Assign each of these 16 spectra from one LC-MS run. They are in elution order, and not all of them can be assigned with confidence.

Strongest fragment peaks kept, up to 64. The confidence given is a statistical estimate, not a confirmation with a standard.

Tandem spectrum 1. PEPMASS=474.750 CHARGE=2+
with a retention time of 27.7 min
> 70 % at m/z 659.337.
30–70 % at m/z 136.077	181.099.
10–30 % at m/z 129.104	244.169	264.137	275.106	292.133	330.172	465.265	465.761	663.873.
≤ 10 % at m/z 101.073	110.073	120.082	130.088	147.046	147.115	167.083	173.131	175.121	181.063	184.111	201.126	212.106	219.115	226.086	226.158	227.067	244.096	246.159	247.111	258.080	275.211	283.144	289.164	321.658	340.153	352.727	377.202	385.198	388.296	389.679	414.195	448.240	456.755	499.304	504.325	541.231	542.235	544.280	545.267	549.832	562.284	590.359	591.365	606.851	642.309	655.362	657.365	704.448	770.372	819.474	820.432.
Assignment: (cam)-AYIANDPK
Certainty: 70%
Annotated peaks: 101.073 -> a1+, 129.104 -> y1-H2O+, 130.088 -> y1-NH3+, 136.077 -> imm Y, 147.115 -> y1+, 226.158 -> y2-H2O+, 244.169 -> y2+, 264.137 -> a2+, 292.133 -> b2+, 544.280 -> y5+, 657.365 -> y6+, 820.432 -> y7+

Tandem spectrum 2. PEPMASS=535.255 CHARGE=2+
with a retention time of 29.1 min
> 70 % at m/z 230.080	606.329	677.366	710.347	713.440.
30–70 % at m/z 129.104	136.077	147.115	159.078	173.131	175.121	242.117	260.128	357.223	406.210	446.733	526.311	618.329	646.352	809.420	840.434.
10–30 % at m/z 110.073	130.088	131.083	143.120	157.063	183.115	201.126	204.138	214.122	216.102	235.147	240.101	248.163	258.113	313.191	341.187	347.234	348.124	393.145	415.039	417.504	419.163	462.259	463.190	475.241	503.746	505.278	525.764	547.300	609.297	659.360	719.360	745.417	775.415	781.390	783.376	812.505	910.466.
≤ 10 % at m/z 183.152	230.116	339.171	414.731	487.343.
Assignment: N(deam)NYATVGSSR
Certainty: 50%
Other candidates: NN(deam)YATVGSSR (prob. 45%)
The doubt is over which residue is modified.
Annotated peaks, taking the likeliest candidate: 136.077 -> imm Y, 175.121 -> y1+, 230.080 -> b2+, 393.145 -> b3+, 406.210 -> y4+, 505.278 -> y5+, 606.329 -> y6+, 659.360 -> y7-H2O+, 677.366 -> y7+, 840.434 -> y8+

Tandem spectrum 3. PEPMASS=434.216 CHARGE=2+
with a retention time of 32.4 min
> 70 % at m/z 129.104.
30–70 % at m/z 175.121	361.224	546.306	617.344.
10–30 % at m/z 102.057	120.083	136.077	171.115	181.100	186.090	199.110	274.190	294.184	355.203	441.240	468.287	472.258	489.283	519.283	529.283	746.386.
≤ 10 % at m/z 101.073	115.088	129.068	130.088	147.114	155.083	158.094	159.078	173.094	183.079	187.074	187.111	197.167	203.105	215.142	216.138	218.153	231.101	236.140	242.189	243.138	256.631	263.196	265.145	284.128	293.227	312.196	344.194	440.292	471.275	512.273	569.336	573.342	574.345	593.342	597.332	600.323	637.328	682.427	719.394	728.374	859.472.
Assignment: no reliable match

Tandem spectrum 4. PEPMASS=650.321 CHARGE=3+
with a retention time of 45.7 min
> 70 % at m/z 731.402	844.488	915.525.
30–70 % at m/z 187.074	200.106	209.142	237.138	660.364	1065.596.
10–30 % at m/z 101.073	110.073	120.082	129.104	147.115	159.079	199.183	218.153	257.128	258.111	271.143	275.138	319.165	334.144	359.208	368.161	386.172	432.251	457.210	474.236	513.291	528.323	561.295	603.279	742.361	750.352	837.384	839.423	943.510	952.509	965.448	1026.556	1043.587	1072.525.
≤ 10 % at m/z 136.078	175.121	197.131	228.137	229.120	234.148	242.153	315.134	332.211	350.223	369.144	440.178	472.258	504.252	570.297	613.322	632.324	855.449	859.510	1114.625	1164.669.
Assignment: SFHQLELQQSFEDSPR at M+1
Certainty: 98%
Annotated peaks: 101.073 -> imm Q, 110.073 -> imm H, 120.082 -> imm F, 175.121 -> y1+, 359.208 -> y3+, 457.210 -> y4-NH3+, 474.236 -> y4+, 603.279 -> y5+, 613.322 -> b5+, 742.361 -> b6+, 750.352 -> y6+, 837.384 -> y7+, 855.449 -> b7+, 965.448 -> y8+

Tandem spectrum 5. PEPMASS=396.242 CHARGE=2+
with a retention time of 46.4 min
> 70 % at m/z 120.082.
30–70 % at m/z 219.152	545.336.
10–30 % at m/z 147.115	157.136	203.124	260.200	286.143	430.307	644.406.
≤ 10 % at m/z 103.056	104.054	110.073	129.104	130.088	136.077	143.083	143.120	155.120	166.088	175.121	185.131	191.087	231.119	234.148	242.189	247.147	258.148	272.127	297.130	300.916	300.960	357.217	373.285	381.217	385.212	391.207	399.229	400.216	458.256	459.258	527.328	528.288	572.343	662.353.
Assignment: FVN(deam)GLLK
Certainty: 98%
Annotated peaks: 120.082 -> imm F, 129.104 -> y1-H2O+, 130.088 -> y1-NH3+, 147.115 -> y1+, 219.152 -> a2+, 242.189 -> y2-H2O+, 247.147 -> b2+, 260.200 -> y2+, 272.127 -> int VN(deam)G, 286.143 -> int N(deam)GL, 373.285 -> y3+, 385.212 -> int VN(deam)GL, 399.229 -> int N(deam)GLL, 430.307 -> y4+, 545.336 -> y5+, 644.406 -> y6+

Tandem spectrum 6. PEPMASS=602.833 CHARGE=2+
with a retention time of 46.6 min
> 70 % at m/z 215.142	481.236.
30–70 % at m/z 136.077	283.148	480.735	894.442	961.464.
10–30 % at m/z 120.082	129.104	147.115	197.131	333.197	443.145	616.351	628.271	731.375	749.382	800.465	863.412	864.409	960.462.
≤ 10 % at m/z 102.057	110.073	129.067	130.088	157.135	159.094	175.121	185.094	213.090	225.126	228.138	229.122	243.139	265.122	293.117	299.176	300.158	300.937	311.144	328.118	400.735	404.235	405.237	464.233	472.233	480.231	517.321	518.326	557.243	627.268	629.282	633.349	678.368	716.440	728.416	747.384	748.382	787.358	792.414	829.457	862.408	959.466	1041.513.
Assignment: LN(deam)ALNTIAM(ox)AR
Certainty: 60%
Annotated peaks: 175.121 -> y1+, 229.122 -> b2+, 300.158 -> b3+, 464.233 -> y4+, 678.368 -> y6+, 728.416 -> y7-CH4SO+, 792.414 -> y7+

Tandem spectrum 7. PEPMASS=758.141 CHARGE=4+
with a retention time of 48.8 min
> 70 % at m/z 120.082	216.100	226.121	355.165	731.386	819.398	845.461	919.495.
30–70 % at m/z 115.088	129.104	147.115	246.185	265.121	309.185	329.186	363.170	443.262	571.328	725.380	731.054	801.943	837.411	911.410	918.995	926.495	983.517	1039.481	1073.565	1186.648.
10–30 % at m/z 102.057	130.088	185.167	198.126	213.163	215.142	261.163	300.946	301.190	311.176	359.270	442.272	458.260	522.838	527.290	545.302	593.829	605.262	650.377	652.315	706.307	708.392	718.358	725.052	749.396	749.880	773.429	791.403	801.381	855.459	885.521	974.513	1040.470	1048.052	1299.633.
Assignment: EYSKDTLPQEFSGNNTGDYRVPAVIVK at M+2
Certainty: 80%
Other candidates: EYSKDTLPQ(deam)EFSGNNTGDYRVPAVIVK at M+1 (prob. 10%)
Deamidation and a 13C precursor both add about 1 Da.
Annotated peaks, taking the likeliest candidate: 102.057 -> a1+, 120.082 -> imm F, 129.104 -> y1-H2O+, 130.088 -> y1-NH3+, 147.115 -> y1+, 246.185 -> y2+, 265.121 -> a2+, 355.165 -> int PQE, 359.270 -> y3+, 522.838 -> y9++, 605.262 -> b5-H2O+, 650.377 -> y12-H2O++, 706.307 -> b6-H2O+, 725.380 -> y26++++, 731.054 -> y20+++, 731.386 -> y20+++ iso1, 773.429 -> y14++, 801.381 -> b21+++, 801.943 -> y15++, 819.398 -> b7-H2O+, 837.411 -> b7+, 845.461 -> y16++, 918.995 -> y17++, 919.495 -> y17++ iso1, 974.513 -> y18-H2O++, 983.517 -> y18++

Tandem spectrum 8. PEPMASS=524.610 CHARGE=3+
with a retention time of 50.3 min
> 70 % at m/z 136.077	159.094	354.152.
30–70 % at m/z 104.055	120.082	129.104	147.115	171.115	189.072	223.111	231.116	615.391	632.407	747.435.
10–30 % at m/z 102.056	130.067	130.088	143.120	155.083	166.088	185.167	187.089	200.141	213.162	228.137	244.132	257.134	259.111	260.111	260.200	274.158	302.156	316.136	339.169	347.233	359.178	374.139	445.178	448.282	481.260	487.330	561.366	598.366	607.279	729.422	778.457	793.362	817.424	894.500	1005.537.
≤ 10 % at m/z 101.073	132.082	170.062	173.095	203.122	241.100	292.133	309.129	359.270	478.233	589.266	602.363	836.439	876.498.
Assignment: KDSFEWYQQVIK at M+1
Certainty: 99%
Annotated peaks: 101.073 -> imm Q, 102.056 -> imm E, 120.082 -> imm F, 129.104 -> y1-H2O+, 130.088 -> y1-NH3+, 136.077 -> imm Y, 147.115 -> y1+, 159.094 -> imm W, 166.088 -> b3++, 244.132 -> b2+, 260.200 -> y2+, 359.270 -> y3+, 478.233 -> b4+, 487.330 -> y4+, 589.266 -> b5-H2O+, 598.366 -> y5-NH3+, 607.279 -> b5+, 615.391 -> y5+, 778.457 -> y6+, 793.362 -> b6+

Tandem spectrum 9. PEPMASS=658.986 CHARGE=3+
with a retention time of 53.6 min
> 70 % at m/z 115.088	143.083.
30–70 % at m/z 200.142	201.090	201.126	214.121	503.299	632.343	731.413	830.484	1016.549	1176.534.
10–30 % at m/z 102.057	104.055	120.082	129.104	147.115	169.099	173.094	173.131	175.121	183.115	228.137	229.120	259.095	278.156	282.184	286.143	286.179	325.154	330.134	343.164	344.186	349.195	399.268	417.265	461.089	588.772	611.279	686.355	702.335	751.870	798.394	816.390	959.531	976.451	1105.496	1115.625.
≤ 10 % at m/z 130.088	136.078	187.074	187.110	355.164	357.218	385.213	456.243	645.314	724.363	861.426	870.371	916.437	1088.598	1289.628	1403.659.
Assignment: AAAEEVNIAEDHIMMAMK at M+1
Certainty: 99%
Annotated peaks: 102.057 -> imm E, 104.055 -> imm M, 115.088 -> a2+, 129.104 -> y1-H2O+, 130.088 -> y1-NH3+, 143.083 -> b2+, 147.115 -> y1+, 173.094 -> int AE-CO, 200.142 -> int NI-CO, 201.090 -> int AE, 201.126 -> int EV-CO, 214.121 -> b3+, 228.137 -> int NI, 229.120 -> int EV, 259.095 -> int EE, 278.156 -> y2+, 325.154 -> b4-H2O+, 330.134 -> int AEE, 343.164 -> b4+, 349.195 -> y3+, 588.772 -> y10++, 611.279 -> y5+, 645.314 -> y11++, 702.335 -> y12++, 724.363 -> y6+, 751.870 -> y13++, 816.390 -> y14++, 861.426 -> y7+, 916.437 -> y16++, 976.451 -> y8+, 1105.496 -> y9+, 1176.534 -> y10+, 1289.628 -> y11+, 1403.659 -> y12+

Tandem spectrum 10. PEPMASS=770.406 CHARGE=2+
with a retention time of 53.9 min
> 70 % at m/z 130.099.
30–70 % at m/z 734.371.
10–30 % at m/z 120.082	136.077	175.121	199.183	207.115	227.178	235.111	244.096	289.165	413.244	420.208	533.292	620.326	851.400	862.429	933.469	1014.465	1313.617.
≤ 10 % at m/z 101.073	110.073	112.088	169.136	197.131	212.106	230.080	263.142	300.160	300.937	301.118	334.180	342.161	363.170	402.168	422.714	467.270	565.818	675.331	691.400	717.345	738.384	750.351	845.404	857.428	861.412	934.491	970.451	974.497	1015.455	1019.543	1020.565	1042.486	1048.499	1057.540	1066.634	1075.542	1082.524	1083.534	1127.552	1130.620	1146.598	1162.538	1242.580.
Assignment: LIADIYTSDREPF
Certainty: 90%
Annotated peaks: 112.088 -> imm R-NH3, 120.082 -> imm F, 136.077 -> imm Y, 199.183 -> a2+, 227.178 -> b2+, 263.142 -> y2+, 300.160 -> int IAD, 413.244 -> b4+, 750.351 -> y6+, 851.400 -> y7+, 974.497 -> b9-H2O+, 1014.465 -> y8+, 1127.552 -> y9+, 1242.580 -> y10+, 1313.617 -> y11+

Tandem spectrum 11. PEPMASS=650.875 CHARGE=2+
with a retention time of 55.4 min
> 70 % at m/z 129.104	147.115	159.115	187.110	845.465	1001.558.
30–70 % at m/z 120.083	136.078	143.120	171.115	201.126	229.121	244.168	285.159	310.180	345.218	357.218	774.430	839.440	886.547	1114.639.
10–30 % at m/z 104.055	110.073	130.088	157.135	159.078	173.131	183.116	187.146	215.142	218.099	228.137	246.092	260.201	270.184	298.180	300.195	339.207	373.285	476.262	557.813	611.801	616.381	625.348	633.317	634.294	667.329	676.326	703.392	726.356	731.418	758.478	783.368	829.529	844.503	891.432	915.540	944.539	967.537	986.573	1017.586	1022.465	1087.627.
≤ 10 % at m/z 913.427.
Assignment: SVIGVAANLMTPK
Certainty: 99%
Annotated peaks: 104.055 -> imm M, 129.104 -> y1-H2O+, 130.088 -> y1-NH3+, 143.120 -> int IG-CO, 147.115 -> y1+, 159.115 -> a2+, 171.115 -> int IG, 187.110 -> b2+, 228.137 -> int NL, 244.168 -> y2+, 270.184 -> int VIG, 300.195 -> b3+, 339.207 -> b4-H2O+, 345.218 -> y3+, 357.218 -> b4+, 476.262 -> y4+, 703.392 -> y6+, 774.430 -> y7+, 845.465 -> y8+, 944.539 -> y9+, 1001.558 -> y10+, 1114.639 -> y11+

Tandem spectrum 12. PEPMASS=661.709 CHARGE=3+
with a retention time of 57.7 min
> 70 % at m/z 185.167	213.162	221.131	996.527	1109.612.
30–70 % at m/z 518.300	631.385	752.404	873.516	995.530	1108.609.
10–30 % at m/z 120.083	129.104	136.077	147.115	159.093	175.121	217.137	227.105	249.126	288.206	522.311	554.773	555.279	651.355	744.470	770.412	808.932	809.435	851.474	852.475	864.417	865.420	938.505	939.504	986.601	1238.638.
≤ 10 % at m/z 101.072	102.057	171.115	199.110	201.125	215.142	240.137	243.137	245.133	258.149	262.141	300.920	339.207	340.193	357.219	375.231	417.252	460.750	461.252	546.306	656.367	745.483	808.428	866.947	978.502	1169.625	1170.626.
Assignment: EKAVEVNPELEILTEIR at M+1
Certainty: 95%
Other candidates: EKVAEVNPELEILTEIR at M+1 (prob. 5%)
The order of two neighbouring residues is in doubt.
Annotated peaks, taking the likeliest candidate: 102.057 -> a1+, 175.121 -> y1+, 240.137 -> b2-H2O+, 258.149 -> b2+, 288.206 -> y2+, 340.193 -> int PEL, 417.252 -> y3+, 518.300 -> y4+, 631.385 -> y5+, 656.367 -> b6+, 744.470 -> y6+, 752.404 -> b7-H2O+, 770.412 -> b7+, 873.516 -> y7+, 978.502 -> b9-H2O+, 986.601 -> y8+, 1238.638 -> b11+

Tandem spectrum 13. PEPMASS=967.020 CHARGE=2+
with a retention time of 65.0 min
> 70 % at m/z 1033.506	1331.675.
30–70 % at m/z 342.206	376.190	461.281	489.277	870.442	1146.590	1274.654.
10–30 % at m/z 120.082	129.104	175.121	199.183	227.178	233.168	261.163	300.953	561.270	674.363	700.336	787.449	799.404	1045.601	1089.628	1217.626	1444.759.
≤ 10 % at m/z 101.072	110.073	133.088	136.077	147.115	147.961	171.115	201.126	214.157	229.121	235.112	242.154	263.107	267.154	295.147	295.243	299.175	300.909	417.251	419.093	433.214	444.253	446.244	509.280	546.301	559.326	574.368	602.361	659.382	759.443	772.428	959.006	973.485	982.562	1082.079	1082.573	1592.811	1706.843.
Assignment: ILDFLGGAIYAVN(-nh3)GEIER
Certainty: 70%
Annotated peaks: 120.082 -> imm F, 136.077 -> imm Y, 171.115 -> int LG, 175.121 -> y1+, 199.183 -> a2+, 201.126 -> int LD-CO, 227.178 -> b2+, 229.121 -> int LD, 233.168 -> int FL-CO, 235.112 -> int YA, 242.154 -> int GAI, 261.163 -> int FL, 263.107 -> int DF, 299.175 -> int LGGA, 342.206 -> b3+, 376.190 -> int LDF, 417.251 -> y3+, 433.214 -> int DFLG, 461.281 -> a4+, 489.277 -> b4+, 574.368 -> a5+, 602.361 -> b5+, 659.382 -> b6+, 700.336 -> y6+, 759.443 -> a8+, 787.449 -> b8+, 799.404 -> y7+, 870.442 -> y8+, 1033.506 -> y9+, 1146.590 -> y10+, 1217.626 -> y11+, 1274.654 -> y12+, 1331.675 -> y13+, 1444.759 -> y14+

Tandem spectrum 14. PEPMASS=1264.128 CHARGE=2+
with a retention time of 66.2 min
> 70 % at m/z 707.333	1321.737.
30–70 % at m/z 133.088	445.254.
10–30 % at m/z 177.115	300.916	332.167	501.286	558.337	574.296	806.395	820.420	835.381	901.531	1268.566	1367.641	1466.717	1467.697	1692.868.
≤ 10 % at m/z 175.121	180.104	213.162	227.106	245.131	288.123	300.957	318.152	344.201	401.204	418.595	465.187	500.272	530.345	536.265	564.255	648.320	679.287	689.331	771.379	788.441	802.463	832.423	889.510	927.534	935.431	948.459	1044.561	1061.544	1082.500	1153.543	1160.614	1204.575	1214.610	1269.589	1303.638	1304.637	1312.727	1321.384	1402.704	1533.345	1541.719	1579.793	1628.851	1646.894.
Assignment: IMGM(diox)VDGVLLVVDAFEGTM(ox)PQTR
Certainty: 75%
Other candidates: IM(diox)GMVDGVLLVVDAFEGTM(ox)PQTR (prob. 10%)
The doubt is over which residue is modified.
Annotated peaks, taking the likeliest candidate: 175.121 -> y1+, 245.131 -> b2+, 288.123 -> int EGT, 465.187 -> b4+, 501.286 -> y4+, 536.265 -> a5+, 564.255 -> b5+, 648.320 -> y5+, 679.287 -> b6+, 806.395 -> y7+, 835.381 -> b8+, 935.431 -> y8+, 948.459 -> b9+, 1061.544 -> b10+, 1082.500 -> y9+, 1153.543 -> y10+, 1160.614 -> b11+, 1204.575 -> y11-CH4SO+, 1268.566 -> y11+, 1303.638 -> y12-CH4SO+, 1304.637 -> y12-CH4SO+ iso1, 1367.641 -> y12+, 1402.704 -> y13-CH4SO+, 1466.717 -> y13+, 1579.793 -> y14+, 1692.868 -> y15+

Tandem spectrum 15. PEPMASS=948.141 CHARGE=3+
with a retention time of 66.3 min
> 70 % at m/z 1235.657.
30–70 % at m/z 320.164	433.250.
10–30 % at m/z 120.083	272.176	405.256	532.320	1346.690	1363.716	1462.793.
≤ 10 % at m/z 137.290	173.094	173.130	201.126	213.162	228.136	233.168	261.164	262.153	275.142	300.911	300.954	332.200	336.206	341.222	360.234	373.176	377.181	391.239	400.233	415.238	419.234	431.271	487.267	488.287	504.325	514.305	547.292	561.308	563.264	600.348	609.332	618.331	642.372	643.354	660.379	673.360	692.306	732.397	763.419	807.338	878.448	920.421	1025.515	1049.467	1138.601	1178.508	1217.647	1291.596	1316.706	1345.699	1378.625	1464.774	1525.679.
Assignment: VVHPAPMLSLGDVFSLEELDEWDSR at M+1
Certainty: 99%
Annotated peaks: 120.083 -> imm F, 262.153 -> y2+, 336.206 -> b3+, 373.176 -> int SLGD, 377.181 -> y3+, 563.264 -> y4+, 609.332 -> b12++, 692.306 -> y5+, 732.397 -> b7+, 807.338 -> y6+, 920.421 -> y7+, 1049.467 -> y8+, 1178.508 -> y9+, 1217.647 -> b12+, 1291.596 -> y10+, 1316.706 -> b13+, 1378.625 -> y11+, 1525.679 -> y12+

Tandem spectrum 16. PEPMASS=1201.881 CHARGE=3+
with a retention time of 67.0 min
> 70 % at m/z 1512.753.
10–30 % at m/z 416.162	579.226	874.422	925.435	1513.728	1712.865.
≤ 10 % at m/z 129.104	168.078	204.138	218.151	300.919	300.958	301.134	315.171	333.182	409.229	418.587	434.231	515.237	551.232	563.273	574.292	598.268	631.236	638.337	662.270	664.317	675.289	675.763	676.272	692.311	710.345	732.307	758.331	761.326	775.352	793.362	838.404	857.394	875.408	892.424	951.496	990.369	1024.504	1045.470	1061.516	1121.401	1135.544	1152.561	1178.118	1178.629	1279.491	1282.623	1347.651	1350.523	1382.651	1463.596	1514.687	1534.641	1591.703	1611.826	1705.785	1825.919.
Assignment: HFMTDDDQMSAALAGIQQEMTEQVSQFETEGK at M+1
Certainty: 98%
Annotated peaks: 129.104 -> y1-H2O+, 204.138 -> y2+, 315.171 -> y3-H2O+, 333.182 -> y3+, 434.231 -> y4+, 563.273 -> y5+, 631.236 -> b11-H2O++, 675.763 -> b12++, 710.345 -> y6+, 732.307 -> b13++, 838.404 -> y7+, 925.435 -> y8+, 990.369 -> b8+, 1024.504 -> y9+, 1045.470 -> b19++, 1061.516 -> y19-H2O++, 1121.401 -> b9+, 1135.544 -> y10-NH3+, 1152.561 -> y10+, 1279.491 -> b11+, 1350.523 -> b12+, 1382.651 -> y12+, 1463.596 -> b13+, 1513.728 -> y13+, 1534.641 -> b14+

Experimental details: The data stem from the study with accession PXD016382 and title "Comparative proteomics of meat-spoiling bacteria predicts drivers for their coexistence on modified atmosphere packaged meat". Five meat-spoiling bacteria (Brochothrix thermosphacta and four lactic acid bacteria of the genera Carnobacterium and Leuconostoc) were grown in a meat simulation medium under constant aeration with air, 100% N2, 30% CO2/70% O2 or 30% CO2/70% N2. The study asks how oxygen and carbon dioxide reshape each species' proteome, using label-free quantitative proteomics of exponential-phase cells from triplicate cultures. The sample: material: bacterial cells; medium: meat simulation medium; time: exponential growth phase. Proteolysis: trypsin. The spectra come from Q Exactive HF-X, and fragmentation was by HCD.